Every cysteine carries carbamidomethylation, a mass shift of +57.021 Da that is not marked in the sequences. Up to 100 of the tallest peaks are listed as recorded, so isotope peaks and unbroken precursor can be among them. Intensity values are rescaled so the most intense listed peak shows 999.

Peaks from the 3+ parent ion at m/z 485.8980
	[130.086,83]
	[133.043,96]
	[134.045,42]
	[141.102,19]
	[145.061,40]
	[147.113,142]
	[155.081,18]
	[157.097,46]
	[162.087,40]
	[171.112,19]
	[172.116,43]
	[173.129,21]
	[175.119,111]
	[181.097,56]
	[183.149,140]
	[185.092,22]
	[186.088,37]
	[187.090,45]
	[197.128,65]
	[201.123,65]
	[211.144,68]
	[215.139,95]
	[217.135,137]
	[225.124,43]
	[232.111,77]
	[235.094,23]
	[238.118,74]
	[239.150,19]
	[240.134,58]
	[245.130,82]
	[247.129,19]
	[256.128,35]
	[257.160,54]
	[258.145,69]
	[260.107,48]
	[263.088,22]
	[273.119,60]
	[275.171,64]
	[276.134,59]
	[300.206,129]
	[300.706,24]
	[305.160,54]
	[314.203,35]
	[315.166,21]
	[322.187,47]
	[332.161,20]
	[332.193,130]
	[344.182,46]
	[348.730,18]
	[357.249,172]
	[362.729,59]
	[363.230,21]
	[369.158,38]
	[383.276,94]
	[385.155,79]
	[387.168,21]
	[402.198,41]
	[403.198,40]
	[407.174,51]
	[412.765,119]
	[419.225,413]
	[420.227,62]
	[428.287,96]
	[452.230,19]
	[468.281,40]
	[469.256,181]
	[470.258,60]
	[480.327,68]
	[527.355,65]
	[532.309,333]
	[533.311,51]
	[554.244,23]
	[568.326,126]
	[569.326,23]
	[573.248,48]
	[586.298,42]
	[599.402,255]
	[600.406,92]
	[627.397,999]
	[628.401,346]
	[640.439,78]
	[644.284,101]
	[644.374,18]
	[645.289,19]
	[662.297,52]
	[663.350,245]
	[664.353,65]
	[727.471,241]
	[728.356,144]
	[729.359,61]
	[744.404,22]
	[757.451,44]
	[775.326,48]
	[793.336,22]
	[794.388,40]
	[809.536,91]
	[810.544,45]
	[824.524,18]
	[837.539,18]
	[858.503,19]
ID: MGPTFGAMMISGQK
Reliability: 99%
Calculated monoisotopic mass: 1454.6720 Da
Precursor mass error: +0.1 ppm
Bonds covered: 8 of 13
Protein match: Thiamine thiazole synthase, chloroplastic (THI1, A0A151U705)
Position in protein: 292-305
Taxon: Cajanus cajan
Precursor neutral mass: 1454.672 Da
Labelled peaks: 130.086 y1-NH3; 147.113 y1; 238.118 GPT-H2O internal; 256.128 GPT internal; 257.160 y2-H2O; 258.145 y2-NH3; 260.107 GAM internal; 273.119 SGQ internal; 275.171 y2; 276.134 FGA internal; 315.166 y3-NH3; 332.193 y3; 369.158 b4-H2O; 387.168 b4; 402.198 y4-NH3; 403.198 GPTF internal; 407.174 FGAM internal; 419.225 y4; 420.227 y4 isotope; 532.309 y5; 533.311 y5 isotope; 573.248 b6-H2O; 644.284 b7-H2O; 645.289 b7-H2O isotope; 662.297 b7; 663.350 y6; 664.353 y6 isotope; 775.326 b8-H2O; 793.336 b8; 794.388 y7
Apparently also in the isolation window: FPSLVAPIK, 2+, precursor 486.30. Ions: 245.130 b2; 332.161 b3; 357.249 y3; 428.287 y4; 527.355 y5; 640.439 y6; 727.471 y7; 824.524 y8

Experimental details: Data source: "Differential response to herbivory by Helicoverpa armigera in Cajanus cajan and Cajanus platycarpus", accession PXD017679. The origin of the sample is Cajanus cajan. Leaf protein extraction, FASP digestion with trypsin, C18 stage-tip cleanup, LC-MS/MS on Q Exactive HF. Conditions of this sample: material: leaf. Enzyme: trypsin. The measurements were made on Q Exactive HF.